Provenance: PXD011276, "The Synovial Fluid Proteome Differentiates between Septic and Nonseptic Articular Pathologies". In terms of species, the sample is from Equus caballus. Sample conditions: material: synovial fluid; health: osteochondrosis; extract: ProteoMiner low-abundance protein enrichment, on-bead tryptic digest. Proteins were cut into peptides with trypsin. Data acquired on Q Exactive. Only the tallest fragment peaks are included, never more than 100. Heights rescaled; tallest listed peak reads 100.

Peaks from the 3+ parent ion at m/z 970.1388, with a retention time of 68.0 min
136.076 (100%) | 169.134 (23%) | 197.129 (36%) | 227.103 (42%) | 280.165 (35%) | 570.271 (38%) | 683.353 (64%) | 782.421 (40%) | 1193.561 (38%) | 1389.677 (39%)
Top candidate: [+57.0215]-VPVGC[+57.0215]LVSNYFPEPVTVSWNC[+57.0215]DALK, outside chance, 35%
Neutral mass: 2907.395 Da
Ion assignments: 136.076 imm. Y, 169.134 int. PV-CO, 197.129 int. PV, 227.103 int. PE, 570.271 b5, 683.353 b6, 782.421 b7, 1193.561 y10, 1389.677 y12